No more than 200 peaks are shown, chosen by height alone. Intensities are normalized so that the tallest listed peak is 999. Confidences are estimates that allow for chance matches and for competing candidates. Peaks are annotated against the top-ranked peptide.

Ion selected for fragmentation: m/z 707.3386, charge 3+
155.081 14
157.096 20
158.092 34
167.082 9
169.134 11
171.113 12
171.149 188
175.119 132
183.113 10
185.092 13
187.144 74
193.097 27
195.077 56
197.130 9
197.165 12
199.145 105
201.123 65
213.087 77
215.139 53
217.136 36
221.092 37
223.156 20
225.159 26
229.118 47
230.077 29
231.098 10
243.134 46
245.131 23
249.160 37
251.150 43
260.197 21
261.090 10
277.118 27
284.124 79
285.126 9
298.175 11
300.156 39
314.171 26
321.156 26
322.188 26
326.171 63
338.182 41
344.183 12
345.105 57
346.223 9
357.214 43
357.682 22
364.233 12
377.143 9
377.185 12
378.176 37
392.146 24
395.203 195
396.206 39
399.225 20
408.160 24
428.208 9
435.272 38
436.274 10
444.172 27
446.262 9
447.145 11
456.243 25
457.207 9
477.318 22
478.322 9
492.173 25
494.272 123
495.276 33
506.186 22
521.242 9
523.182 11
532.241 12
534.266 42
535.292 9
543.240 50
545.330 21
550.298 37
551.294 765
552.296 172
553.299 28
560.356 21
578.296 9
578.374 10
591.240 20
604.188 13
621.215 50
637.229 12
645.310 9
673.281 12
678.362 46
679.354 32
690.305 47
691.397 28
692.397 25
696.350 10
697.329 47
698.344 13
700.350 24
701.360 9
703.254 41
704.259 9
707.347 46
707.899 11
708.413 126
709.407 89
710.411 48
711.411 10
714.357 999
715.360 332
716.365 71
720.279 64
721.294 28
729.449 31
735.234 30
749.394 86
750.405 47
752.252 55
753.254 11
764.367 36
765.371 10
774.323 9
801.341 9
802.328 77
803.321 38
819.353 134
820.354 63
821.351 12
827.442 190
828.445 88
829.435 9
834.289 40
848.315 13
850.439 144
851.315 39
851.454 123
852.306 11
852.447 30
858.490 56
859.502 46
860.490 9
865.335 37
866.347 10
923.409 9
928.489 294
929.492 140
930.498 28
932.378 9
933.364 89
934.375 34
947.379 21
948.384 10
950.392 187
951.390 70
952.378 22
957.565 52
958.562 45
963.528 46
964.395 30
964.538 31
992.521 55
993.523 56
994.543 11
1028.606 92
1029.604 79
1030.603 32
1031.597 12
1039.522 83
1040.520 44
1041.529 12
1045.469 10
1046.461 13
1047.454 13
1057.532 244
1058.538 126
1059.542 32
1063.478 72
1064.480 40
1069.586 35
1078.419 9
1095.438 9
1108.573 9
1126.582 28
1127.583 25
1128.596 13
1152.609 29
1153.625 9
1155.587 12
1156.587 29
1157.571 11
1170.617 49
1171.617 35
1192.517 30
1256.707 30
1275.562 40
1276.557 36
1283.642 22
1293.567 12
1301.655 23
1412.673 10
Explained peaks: 175.119 y1 +R; 338.182 y2 +Y; 395.203 y3 +G; 494.272 y4 +V; 551.294 y5 +G; 714.357 y6 +Y; 357.682 y6++; 827.442 y7 +L; 928.489 y8 +T; 1057.532 y9 +E; 1170.617 y10 +I; 1301.655 y11 +M; 199.145 b2 +VV; 314.171 b3 +D; 543.240 b5 +ND; 690.305 b6 +F; 819.353 b7 +E; 950.392 b8 +M; 1063.478 b9 +I; 1192.517 b10 +E; 1293.567 b11 +T; 158.092 y1-NH3; 321.156 y2-NH3; 378.176 y3-NH3; 534.266 y5-NH3; 697.329 y6-NH3; 1039.522 y9-H2O; 1152.609 y10-H2O; 1283.642 y11-H2O; 673.281 b6-NH3; 801.341 b7-H2O; 802.328 b7-NH3; 932.378 b8-H2O; 933.364 b8-NH3; 1045.469 b9-H2O; 1275.562 b11-H2O; 171.149 a2; 157.096 internal GV; 187.144 internal TL-CO; 193.097 internal YG-CO; 197.130 internal TL-H2O; 213.087 internal ET-H2O; 215.139 internal TL; 217.136 internal MI-CO; 221.092 internal YG; 230.077 internal DN; 231.098 internal ET; 243.134 internal IE; 245.131 internal MI; 261.090 internal EM; 277.118 internal FE; 326.171 internal IET-H2O; 344.183 internal IET; 345.105 internal DND; 377.143 internal NDF; 377.185 internal YGVG; 392.146 internal DFE; 408.160 internal FEM; 444.172 internal VDND; 492.173 internal DNDF; 506.186 internal NDFE; 521.242 internal FEMI; 523.182 internal DFEM; 396.206 y3 isotope; 495.276 y4 isotope; 552.296 y5 isotope; 553.299 y5 2nd isotope; 715.360 y6 isotope; 716.365 y6 2nd isotope; 820.354 b7 isotope; 821.351 b7 2nd isotope; 828.445 y7 isotope; 929.492 y8 isotope; 930.498 y8 2nd isotope; 934.375 b8-NH3 isotope; 951.390 b8 isotope; 1040.520 y9-H2O isotope; 1041.529 y9-H2O 2nd isotope; 1058.538 y9 isotope; 1059.542 y9 2nd isotope; 1064.480 b9 isotope; 1171.617 y10 isotope; 1276.557 b11-H2O isotope
Rank 1: VVDNDFEMIETLYGVGYR 99%
Modifications: none | Chemical formula: C95H142N22O31S | Precursor mass error: +0.4 ppm | Intensity explained: 66% | Bond coverage: 15 of 17 | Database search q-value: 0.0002 | Source protein: Response regulator transcription factor (F7D13_11280, A0ABX6EIG6) | Order not shown by the fragments: N4-D5

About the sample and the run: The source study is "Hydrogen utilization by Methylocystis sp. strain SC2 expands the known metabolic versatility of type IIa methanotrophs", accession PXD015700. Taxonomy: Methylocystis hydrogenophila. Recorded for this sample: strain: SC2; material: cells. The protease here was trypsin. MS/MS acquired on Q Exactive.